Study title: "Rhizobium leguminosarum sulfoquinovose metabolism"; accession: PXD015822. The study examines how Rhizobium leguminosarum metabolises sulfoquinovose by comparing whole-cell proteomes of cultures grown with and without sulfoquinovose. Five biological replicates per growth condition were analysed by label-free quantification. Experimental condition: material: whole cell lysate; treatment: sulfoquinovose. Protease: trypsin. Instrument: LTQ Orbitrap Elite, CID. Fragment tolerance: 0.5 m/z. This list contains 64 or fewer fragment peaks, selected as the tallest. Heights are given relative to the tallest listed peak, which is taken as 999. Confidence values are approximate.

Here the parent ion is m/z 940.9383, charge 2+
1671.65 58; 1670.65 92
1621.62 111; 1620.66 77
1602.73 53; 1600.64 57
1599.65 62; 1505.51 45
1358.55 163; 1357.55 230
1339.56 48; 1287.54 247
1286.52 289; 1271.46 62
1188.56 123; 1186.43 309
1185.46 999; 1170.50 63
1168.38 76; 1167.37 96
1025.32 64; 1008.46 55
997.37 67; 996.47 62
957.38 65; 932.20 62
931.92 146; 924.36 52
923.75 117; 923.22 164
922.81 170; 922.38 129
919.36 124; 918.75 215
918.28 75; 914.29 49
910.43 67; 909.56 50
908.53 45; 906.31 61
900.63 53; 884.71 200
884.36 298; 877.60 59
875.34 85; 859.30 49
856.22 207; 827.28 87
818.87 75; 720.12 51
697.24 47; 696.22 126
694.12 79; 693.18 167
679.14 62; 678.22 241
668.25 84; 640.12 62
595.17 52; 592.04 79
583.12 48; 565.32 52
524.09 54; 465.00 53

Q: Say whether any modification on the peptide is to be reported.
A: Modifications to report: none.

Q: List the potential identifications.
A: LPAGGQATPMTYTTDDNK 0.99

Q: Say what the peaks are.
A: b6 (524.09), b7 (595.17), a8 (668.25), b8-H2O (678.22), b8-H2O isotope (679.14), y6 (693.18), y6 isotope (694.12), b8 (696.22), b8 isotope (697.24), y7 (856.22), y17-H2O++ (875.34), y17++ (884.36), b10-H2O (906.31), b10 (924.36), p-H2O++ (931.92), y8 (957.38), a11 (997.37), b11-NH3 (1008.46), b11 (1025.32), y10-H2O (1167.37), b12-H2O (1170.50), y10 (1185.46), y10 isotope (1186.43), b12 (1188.56), b13-H2O (1271.46), y11 (1286.52), y11 isotope (1287.54), y12-H2O (1339.56), y12 (1357.55), y12 isotope (1358.55), b15 (1505.51), y15 (1599.65), y15 isotope (1600.64), b16-H2O (1602.73), b16 (1620.66), y16 (1670.65), y16 isotope (1671.65)

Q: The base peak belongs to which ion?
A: m/z 1185.46 = y10; the last 10 residues (PMTYTTDDNK), charge 1+.

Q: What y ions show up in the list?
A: y6, y7, y8, y10, y11, y12, y15, y16 and y17.